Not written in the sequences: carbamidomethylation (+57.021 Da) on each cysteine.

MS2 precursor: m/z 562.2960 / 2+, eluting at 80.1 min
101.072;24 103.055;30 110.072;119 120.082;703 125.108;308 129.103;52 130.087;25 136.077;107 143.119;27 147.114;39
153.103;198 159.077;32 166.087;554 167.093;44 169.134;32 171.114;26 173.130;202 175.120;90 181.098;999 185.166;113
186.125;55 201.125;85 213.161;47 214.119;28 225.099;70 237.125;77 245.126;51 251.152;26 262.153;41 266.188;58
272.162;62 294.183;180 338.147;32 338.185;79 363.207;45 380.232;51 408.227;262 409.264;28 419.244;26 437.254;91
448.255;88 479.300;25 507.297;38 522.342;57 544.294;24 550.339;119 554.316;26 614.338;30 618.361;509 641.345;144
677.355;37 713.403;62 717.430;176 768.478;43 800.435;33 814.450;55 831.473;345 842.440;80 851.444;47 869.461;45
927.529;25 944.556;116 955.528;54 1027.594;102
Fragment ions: 166.087 [y1 +F]; 237.125 [y2 +A]; 213.161 [b2 +VL]; 437.254 [b4 +SH]; 550.339 [b5 +L]; 713.403 [b6 +Y]; 800.435 [b7 +S]; 419.244 [b4-H2O]; 869.461 [b8-H2O]; 185.166 [a2]; 522.342 [a5]; 338.185 [LSH internal]; 110.072 [imm. H]; 120.082 [imm. F]; 136.077 [imm. Y]
Top hit: VLSHLYSSAF, confident, 99%
Modifications: none | Molecular formula: C53H78N12O15 | Precursor mass error: +5.8 ppm | Matched intensity: 30% | Backbone bonds with an ion: 7 of 9 | Protein: Cytochrome b-c1 complex reductase subunit, mitochondrial (COR1, A0A1D8PP59) | Position in protein: 146-155 | Protein's organism: Candida albicans | Precursor neutral mass: 1122.577 Da | Order not fixed by the main ion series: V1-L2, S3-H4

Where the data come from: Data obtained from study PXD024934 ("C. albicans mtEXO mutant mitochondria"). In terms of species, the sample is from Candida albicans. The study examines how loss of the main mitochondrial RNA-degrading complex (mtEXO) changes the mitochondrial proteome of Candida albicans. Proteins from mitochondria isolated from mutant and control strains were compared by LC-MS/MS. Conditions of this sample: material: isolated mitochondria; extract: FASP trypsin digest. Protein cleavage by trypsin. Instrument: LTQ Orbitrap Elite; fragmentation: HCD.